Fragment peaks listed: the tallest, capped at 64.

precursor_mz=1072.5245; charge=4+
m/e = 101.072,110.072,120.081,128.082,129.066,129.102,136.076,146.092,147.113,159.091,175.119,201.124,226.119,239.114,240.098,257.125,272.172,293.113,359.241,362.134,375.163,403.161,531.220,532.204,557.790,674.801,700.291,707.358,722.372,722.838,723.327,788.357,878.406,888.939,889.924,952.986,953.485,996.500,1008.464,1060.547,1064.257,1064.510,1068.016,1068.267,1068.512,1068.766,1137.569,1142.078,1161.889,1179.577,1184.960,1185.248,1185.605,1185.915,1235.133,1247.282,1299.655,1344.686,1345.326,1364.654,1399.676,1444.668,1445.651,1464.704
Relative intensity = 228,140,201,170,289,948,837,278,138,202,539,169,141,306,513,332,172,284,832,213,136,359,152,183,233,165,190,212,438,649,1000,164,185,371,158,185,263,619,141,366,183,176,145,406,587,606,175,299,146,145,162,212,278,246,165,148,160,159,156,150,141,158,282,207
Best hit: QQYESVAAKNLQEAEEWYKSKFADLSEAANRNNDALR [0.90]
Mass error: +1.4 ppm; Share of listed intensity explained: 57%; Cleavages seen: 14 of 36; Protein's organism: Homo sapiens; Order taken from the database: Y3-A8, K9-E13, A14-E15, F22-D24, L25-E27, A28-D34, A35-L36
Matched peaks: y1 (175.12), y3 (359.24), y10²⁺ (557.79), y13²⁺ (722.37), y16²⁺ (888.94), y17²⁺ (952.99), y18²⁺ (996.50), y19²⁺ (1060.55), y19³⁺ (707.36), y20²⁺ (1142.08), y21²⁺ (1235.13), y22²⁺ (1299.66), y24²⁺ (1399.68), y29³⁺ (1137.57), b2 (257.13), b2-H2O (239.11), b2-NH3 (240.10), b3-NH3 (403.16), b4-H2O (531.22), b4-NH3 (532.20), b7-H2O (788.36), a1 (101.07), parent-H2O⁴⁺ (1068.02), parent-NH3⁴⁺ (1068.27), internal LS (201.12), internal YE (293.11), imm F (120.08), imm Y (136.08), imm W (159.09), y17²⁺ iso1 (953.49), parent-NH3⁴⁺ iso1 (1068.51), parent-NH3⁴⁺ iso2 (1068.77)

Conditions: The sample analysed here came from Homo sapiens. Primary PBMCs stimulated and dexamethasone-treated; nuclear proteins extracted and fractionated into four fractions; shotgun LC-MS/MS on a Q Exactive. Experimental condition: material: peripheral blood mononuclear cells; treatment: inflammatory stimulation plus dexamethasone; extract: nuclear proteins; method: Q Exactive LC-MS/MS. Digestion was done with trypsin. Fragmented by HCD.